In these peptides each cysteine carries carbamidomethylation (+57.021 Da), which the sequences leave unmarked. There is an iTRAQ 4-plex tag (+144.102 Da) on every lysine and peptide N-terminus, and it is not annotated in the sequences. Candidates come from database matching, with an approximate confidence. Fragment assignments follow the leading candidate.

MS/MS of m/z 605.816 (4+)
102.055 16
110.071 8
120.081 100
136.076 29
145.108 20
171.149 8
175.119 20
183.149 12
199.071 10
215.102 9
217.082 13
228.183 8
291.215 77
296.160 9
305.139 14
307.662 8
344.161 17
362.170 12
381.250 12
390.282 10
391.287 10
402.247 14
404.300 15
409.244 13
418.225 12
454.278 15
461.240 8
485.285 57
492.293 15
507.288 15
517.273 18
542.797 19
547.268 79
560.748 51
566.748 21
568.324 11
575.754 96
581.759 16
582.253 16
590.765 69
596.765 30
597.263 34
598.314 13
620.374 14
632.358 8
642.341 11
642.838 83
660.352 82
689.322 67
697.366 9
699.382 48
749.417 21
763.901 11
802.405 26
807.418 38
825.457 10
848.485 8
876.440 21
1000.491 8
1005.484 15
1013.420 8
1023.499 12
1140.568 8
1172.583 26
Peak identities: [(291.215, "y1 +K"), (454.278, "y2 +Y"), (568.324, "y3 +N"), (697.366, "y4 +E"), (485.285, "y5²⁺ +K"), (542.797, "y6²⁺ +D"), (642.838, "y8²⁺ +AE"), (699.382, "y9²⁺ +L"), (763.901, "y10²⁺ +E"), (305.139, "b1 +C"), (418.225, "b2 +L"), (547.268, "b3 +E"), (660.352, "b4 +L"), (807.418, "b5 +F"), (1023.499, "b7 +SE"), (598.314, "y7-H2O²⁺"), (642.341, "b4-H2O"), (876.440, "b6-H2O"), (1005.484, "b7-H2O"), (632.358, "a4"), (199.071, "int. SE-H2O"), (217.082, "int. SE"), (402.247, "int. KE"), (517.273, "int. EDK"), (102.055, "imm E"), (120.081, "imm F"), (136.076, "imm Y"), (145.108, "tag ion")]
Plausible peptides:
1) CLELFSELAEDKENYK 99%
Chemical formula: C99[13C]9H170N23[15N]3O34S
Calculated monoisotopic mass: 2419.2306 Da
Explained intensity: 54%
Protein match: Heat shock protein HSP 90-beta (Hsp90ab1, P11499)
Neutral mass: 2419.235 Da
Stretches of unproven order: A9-E10

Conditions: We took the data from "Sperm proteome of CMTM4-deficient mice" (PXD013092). Material from Mus musculus was analysed. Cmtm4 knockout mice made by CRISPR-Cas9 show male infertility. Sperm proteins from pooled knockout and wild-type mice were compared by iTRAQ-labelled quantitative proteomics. Recorded for this sample: material: sperm; itraq mix: Cmtm4 knockout and wild type. Digested with trypsin. The peptides were measured on Q Exactive.